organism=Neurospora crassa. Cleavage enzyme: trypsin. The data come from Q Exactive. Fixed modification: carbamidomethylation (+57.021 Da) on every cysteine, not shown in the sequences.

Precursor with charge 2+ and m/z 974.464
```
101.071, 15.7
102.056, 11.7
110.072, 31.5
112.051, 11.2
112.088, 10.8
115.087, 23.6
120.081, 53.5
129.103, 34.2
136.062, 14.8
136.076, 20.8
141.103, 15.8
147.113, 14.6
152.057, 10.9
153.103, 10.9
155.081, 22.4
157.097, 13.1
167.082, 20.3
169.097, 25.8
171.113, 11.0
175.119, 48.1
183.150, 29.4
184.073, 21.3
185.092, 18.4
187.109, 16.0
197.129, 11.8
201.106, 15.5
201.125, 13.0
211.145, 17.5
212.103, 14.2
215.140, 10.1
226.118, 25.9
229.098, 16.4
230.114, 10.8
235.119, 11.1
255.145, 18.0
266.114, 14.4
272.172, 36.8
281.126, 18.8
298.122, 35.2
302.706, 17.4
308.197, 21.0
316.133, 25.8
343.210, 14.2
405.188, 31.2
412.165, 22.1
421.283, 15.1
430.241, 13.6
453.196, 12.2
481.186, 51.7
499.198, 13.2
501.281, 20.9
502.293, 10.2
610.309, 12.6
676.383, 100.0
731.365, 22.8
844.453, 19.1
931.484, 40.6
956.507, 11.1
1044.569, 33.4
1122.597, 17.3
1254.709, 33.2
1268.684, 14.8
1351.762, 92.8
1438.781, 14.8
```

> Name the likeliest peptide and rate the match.
S[+79.9663]GGPMSPPILSLTEASAPR
Match probability: 95%
Competing matches: SGGPMS[+79.9663]PPILSLTEASAPR (5%)
Too few site-determining ions to place the modification firmly.

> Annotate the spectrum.
102.06 [immonium E], 112.09 [immonium R-NH3], 141.10 [internal AP-CO], 155.08 [internal GP], 157.10 [internal SP-CO], 167.08 [internal SP-H2O], 169.10 [internal AP], 175.12 [y(1)+], 183.15 [internal PI-CO], 184.07 [b(3)-H3PO4+], 185.09 [internal SP], 197.13 [internal LT-H2O], 201.13 [internal LS], 211.15 [internal PI], 212.10 [internal GGP], 215.14 [internal LT], 230.11 [internal ASA], 255.15 [y(2)-NH3+], 272.17 [y(2)+], 281.13 [b(4)-H3PO4+], 298.12 [internal PMS-H2O], 308.20 [internal PPI], 316.13 [internal PMS], 343.21 [y(3)+], 412.17 [b(5)-H3PO4+], 421.28 [internal PPIL], 430.24 [y(4)+], 499.20 [b(6)-H3PO4+], 501.28 [y(5)+], 676.38 [y(13)++], 731.37 [y(7)+], 844.45 [y(8)+], 931.48 [y(9)+], 1044.57 [y(10)+], 1254.71 [y(12)+], 1351.76 [y(13)+], 1438.78 [y(14)+]

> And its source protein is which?
HbrB-like protein (NCU01542, Q7RWZ2), residues 317 to 335.